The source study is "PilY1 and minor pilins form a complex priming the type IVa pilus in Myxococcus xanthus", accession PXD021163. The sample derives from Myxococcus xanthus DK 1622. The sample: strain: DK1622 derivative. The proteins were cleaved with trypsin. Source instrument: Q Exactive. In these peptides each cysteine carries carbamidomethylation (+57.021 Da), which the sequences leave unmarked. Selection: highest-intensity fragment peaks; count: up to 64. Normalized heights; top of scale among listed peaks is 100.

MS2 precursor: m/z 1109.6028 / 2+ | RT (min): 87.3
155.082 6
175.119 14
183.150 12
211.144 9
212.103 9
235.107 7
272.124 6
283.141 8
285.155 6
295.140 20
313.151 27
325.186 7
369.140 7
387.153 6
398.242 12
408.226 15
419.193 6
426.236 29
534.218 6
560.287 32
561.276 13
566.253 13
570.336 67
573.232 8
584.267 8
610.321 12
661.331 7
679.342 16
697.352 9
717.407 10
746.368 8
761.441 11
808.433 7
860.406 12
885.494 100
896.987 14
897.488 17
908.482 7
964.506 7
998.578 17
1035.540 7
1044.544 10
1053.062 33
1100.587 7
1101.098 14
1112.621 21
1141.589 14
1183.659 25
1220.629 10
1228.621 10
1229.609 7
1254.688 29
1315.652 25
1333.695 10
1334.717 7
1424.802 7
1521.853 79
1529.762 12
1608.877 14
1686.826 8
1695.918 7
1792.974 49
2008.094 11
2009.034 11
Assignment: IPGGTPSSPGLAANLPAFPANLR
Reliability: near certain
Not ruled out: none found
Modified residues: none | Formula: C100H160N28O29 | Mass error: +0.2 ppm | Intensity explained: 71% | Bond coverage: 16 of 22 | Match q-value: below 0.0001
Fragment assignments: internal-PG at 155.08, y1 at 175.12, a2 at 183.15, b2 at 211.14, internal-PGG at 212.10, internal-PSS at 272.12, internal-PAN at 283.14, internal-PGGT at 313.15, b4 at 325.19, a5 at 398.24, b5-H2O at 408.23, b5 at 426.24, y5 at 570.34, b7 at 610.32, b8-H2O at 679.34, b8 at 697.35, y6 at 717.41, y8 at 885.49, y18 2+ at 896.99, y18 2+ isotope at 897.49, b11 at 964.51, y9 at 998.58, b12 at 1035.54, y22-NH3 2+ at 1044.54, y22 2+ at 1053.06, prec-H2O 2+ at 1100.59, prec-NH3 2+ at 1101.10, y10 at 1112.62, y11 at 1183.66, b14 at 1220.63, y12 at 1254.69, y14 at 1424.80, y15 at 1521.85, y16 at 1608.88, y17 at 1695.92, y18 at 1792.97